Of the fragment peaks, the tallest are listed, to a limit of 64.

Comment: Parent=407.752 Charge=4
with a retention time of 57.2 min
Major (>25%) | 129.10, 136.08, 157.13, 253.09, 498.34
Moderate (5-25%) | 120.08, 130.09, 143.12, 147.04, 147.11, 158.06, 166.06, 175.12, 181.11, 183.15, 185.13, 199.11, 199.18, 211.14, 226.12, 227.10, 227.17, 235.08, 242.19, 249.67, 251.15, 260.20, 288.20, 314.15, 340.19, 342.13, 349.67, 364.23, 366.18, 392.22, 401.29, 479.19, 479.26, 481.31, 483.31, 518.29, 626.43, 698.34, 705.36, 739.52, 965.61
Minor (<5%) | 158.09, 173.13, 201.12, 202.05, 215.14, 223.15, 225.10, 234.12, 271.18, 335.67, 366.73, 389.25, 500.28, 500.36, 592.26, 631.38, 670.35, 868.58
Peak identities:
175.12	y1
288.20	y2
401.29	y3
498.34	y4
249.67	y4^2
626.43	y5
739.52	y6
965.61	y8
483.31	y8^2
185.13	b2
158.09	y1-NH3
271.18	y2-NH3
481.31	y4-NH3
157.13	a2
340.19	int(PEL)
342.13	int(DPE)
364.23	int(LIH)
366.18	int(IHD)
479.19	int(HDPE)
479.26	int(LIHD)
Candidate sequences:
1. ALLIHDPELKPLLR, 99%
PTMs: none; Calculated mass: 1626.9821 Da; Bond coverage: 8 of 13; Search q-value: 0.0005; Observed mass: 1626.979 Da; Order taken from the database: A1-L2, L3-D6, P7-E8

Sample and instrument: Digestion protease: trypsin. Data were collected with HCD fragmentation on Q Exactive.